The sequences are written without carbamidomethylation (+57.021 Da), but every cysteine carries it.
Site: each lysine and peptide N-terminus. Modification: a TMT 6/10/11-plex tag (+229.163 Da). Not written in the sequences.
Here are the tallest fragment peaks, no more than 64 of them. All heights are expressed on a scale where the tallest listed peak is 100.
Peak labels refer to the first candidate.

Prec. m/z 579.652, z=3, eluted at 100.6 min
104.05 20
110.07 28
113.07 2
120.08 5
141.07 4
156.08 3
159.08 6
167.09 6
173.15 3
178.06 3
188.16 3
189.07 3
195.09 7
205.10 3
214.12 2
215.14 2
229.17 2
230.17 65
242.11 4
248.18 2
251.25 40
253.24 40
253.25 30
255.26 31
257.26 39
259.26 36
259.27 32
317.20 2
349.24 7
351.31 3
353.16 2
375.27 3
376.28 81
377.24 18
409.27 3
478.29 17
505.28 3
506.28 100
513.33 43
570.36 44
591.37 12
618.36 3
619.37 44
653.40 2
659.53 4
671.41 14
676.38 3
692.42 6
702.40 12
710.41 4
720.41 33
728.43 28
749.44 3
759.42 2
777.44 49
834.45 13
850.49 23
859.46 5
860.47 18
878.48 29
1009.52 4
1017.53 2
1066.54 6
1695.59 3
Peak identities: immonium M = 104.05, immonium H = 110.07, immonium F = 120.08, int. TG-H2O = 141.07, int. TG = 159.08, int. GH-CO = 167.09, int. MG = 189.07, int. GH = 195.09, int. IT = 215.14, tag ion = 230.17, a1 = 349.24, int. GTGH = 353.16, y1 = 376.28, b1 = 377.24, a2 = 478.29, b2 = 506.28, y2 = 513.33, y3 = 570.36, a3 = 591.37, b3 = 619.37, y4-H2O = 653.40, y4 = 671.41, a4 = 692.42, b4-H2O = 702.40, y5-H2O = 710.41, b4 = 720.41, y5 = 728.43, a5 = 749.44, b5-H2O = 759.42, b5 = 777.44, a6 = 850.49, y6 = 859.46, b6-H2O = 860.47, b6 = 878.48, b7 = 1009.52, y8 = 1017.53, b8 = 1066.54
Ranked matches: {"FEITGTMGTGHK": 0.99}
Modifications: only the fixed ones | Calculated mass: 1735.9333 Da | Matched intensity: 71% | Cleavages seen: 11 of 11 | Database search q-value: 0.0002 | Protein's organism: Mytilus galloprovincialis | Stretches of unproven order: none

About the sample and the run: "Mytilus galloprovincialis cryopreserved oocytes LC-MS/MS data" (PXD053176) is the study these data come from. This sample is of Mytilus galloprovincialis origin. Recorded for this sample: material: oocytes; multiplexed conditions: seawater control, DMSO 1.5 M, ethylene glycol 1.5 M, each cryoprotectant with flash freezing or monitored slow freezing; fraction: 6. Proteins were digested with trypsin. The measurements were made on LTQ Orbitrap Elite.